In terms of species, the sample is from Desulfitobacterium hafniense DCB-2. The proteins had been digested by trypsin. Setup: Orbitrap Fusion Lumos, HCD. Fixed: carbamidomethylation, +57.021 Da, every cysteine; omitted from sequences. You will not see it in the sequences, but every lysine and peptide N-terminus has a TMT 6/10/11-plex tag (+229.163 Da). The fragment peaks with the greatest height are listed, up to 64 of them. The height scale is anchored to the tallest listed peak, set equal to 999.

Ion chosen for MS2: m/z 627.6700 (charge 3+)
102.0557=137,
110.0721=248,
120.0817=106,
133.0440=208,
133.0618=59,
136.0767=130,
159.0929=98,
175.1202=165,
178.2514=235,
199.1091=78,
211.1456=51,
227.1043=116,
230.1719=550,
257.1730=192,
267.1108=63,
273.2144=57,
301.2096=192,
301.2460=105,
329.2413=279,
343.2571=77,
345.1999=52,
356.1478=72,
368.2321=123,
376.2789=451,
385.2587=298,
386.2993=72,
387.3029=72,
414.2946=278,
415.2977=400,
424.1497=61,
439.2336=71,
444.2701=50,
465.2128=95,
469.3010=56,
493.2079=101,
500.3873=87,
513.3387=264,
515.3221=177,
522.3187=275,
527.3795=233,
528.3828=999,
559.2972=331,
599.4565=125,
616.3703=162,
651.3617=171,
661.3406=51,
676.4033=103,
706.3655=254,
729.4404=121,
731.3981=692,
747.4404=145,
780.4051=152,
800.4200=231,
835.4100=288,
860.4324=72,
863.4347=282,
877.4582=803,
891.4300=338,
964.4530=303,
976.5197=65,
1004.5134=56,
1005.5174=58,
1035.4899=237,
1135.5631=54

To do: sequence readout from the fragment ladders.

Converting the precursor at m/z 627.6700 (3+) to neutral mass gives 1879.988 Da.

The y ions, taken from the C-terminus, build up from water plus a proton (19.018):
y1 376.2789: +357.2611 = K(+229.16)
y2 513.3387: +137.0598 = H
y3 676.4033: +163.0646 = Y
y4 747.4404: +71.0371 = A
Taking the last y ion from MH+ leaves 1133.56 = residues not identified by this step

Take a proton (1.007) as the start and read the b series from the N-terminus:
b1 345.1999: +344.1926 = D with the terminal +229.16
b2 444.2701: +99.0702 = V
b3 559.2972: +115.0271 = D
b4 706.3655: +147.0683 = F
b5 835.4100: +129.0445 = E
b6 964.4530: +129.0430 = E
b7 1035.4899: +71.0369 = A

The complement of y 747.4404 lies 99.07 from b 1035.4899: V

The sequence assigned to this spectrum is DVDFEEAVAYHK, and its computed mass is 1879.972 Da.

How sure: almost certain
Fragment assignments: 102.0557: E immonium, 110.0721: H immonium, 120.0817: F immonium, 136.0767: Y immonium, 230.1719: whole tag, 257.1730: y2++, 345.1999: b1+, 376.2789: y1+, 444.2701: b2+, 513.3387: y2+, 559.2972: b3+, 676.4033: y3+, 706.3655: b4+, 747.4404: y4+, 835.4100: b5+, 964.4530: b6+, 1035.4899: b7+
Probably co-isolated: VWTDCLPEEHPLR [z=3] - 175.1202: y1+, 385.2587: y3+, 515.3221: b2+, 522.3187: y4+, 616.3703: b3+, 651.3617: y5+, 731.3981: b4+, 780.4051: y6+, 877.4582: y7+, 891.4300: b5+, 1004.5134: b6+